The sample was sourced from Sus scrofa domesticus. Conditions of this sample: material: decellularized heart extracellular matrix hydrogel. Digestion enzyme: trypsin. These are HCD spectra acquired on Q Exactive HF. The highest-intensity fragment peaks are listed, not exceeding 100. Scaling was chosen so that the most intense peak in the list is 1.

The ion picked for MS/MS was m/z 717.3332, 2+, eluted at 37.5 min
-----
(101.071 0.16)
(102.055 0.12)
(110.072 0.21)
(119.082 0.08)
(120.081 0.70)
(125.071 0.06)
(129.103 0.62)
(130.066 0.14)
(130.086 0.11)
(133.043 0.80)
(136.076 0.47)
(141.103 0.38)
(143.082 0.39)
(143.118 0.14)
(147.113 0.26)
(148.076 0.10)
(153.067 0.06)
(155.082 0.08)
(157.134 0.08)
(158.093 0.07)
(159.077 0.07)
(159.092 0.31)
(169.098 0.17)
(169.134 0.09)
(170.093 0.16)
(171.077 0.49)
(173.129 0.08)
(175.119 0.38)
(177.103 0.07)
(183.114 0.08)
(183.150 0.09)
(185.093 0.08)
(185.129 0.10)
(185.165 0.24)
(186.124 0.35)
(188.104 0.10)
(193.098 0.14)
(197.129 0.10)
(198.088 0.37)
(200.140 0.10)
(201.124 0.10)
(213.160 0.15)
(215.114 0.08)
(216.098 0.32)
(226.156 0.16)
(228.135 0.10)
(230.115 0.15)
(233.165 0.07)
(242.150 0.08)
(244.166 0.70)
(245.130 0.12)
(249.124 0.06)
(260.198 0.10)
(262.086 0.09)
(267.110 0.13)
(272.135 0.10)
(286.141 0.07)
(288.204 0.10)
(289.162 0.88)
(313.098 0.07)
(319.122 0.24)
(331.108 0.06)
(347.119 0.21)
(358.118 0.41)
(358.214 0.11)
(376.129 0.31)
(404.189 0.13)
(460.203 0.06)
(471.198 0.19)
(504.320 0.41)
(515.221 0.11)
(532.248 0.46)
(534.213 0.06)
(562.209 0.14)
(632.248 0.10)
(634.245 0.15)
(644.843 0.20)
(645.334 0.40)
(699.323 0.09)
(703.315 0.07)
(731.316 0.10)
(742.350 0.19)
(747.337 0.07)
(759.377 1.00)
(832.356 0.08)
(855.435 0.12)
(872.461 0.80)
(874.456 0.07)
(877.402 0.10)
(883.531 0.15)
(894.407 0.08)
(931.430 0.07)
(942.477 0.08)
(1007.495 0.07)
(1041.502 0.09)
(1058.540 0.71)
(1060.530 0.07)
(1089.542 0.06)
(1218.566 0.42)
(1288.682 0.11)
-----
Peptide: [+57.0215]-GTC[+57.0215]WLNIQDNR - favoured, 75% or something else - outside chance, 25%
Measured neutral mass: 1432.652 Da
Annotation:
101.071	imm(Q)
133.043	imm(C(cam))
158.093	y1-NH3
159.092	imm(W)
175.119	y1
188.104	a2
198.088	b2-H2O
216.098	b2
272.135	y2-NH3
289.162	y2
358.118	b3-H2O
376.129	b3
404.189	y3
460.203	C[+57.0215]WL internal
515.221	y4-NH3
532.248	y4
534.213	a4
562.209	b4
645.334	y5
742.350	y6-NH3
759.377	y6
855.435	y7-NH3
872.461	y7
1058.540	y8
1218.566	y9